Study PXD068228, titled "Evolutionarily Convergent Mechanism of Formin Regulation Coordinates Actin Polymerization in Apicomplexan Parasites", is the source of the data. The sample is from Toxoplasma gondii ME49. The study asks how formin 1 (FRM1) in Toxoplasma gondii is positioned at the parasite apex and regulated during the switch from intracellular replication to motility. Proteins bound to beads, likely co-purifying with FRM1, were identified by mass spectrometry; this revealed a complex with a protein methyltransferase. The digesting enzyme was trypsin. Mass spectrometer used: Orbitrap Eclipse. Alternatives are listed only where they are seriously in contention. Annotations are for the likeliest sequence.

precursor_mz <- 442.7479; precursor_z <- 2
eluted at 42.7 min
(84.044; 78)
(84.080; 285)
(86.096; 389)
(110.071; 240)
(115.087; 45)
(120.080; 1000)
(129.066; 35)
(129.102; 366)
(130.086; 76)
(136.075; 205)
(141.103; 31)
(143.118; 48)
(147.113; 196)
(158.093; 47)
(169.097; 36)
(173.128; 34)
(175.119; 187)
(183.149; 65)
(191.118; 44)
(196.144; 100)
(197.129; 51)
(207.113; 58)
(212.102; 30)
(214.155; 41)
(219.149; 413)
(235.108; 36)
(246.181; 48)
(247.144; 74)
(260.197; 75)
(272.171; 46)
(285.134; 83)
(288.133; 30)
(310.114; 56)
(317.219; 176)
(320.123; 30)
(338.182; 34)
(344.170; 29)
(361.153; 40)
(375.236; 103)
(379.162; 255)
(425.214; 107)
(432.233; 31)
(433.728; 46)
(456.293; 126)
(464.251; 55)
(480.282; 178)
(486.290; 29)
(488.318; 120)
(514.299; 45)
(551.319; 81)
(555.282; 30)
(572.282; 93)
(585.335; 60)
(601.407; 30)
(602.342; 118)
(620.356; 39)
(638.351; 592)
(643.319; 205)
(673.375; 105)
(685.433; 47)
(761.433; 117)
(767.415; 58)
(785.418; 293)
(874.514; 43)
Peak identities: 120.08 -> immonium F, 638.35 -> y6, 219.15 -> a2, 86.10 -> immonium L/I, 129.10 -> y1-H2O, 785.42 -> y7, 84.08 -> immonium K-NH3, 379.16 -> internal-SAYG, 136.08 -> immonium Y, 147.11 -> y1, 480.28 -> y4, 317.22 -> y3, 551.32 -> y5, 130.09 -> y1-NH3, 260.20 -> y2, 247.14 -> b2, 767.42 -> y7-H2O, 207.11 -> internal-FS-CO, 235.11 -> internal-FS
Putative peptide: VFSAYGIK, firm
Elemental formula: C43H65N9O11; Monoisotopic mass: 883.4804 Da; Error: +1.0 ppm; Residues the ladder does not order: none
Likely interfering peptide: VKKPIC(cam)LLSIR, 3+, precursor 442.95. Ions: 175.12 -> y1, 375.24 -> y3, 488.32 -> y4, 601.41 -> y5, 761.43 -> y6, 874.51 -> y7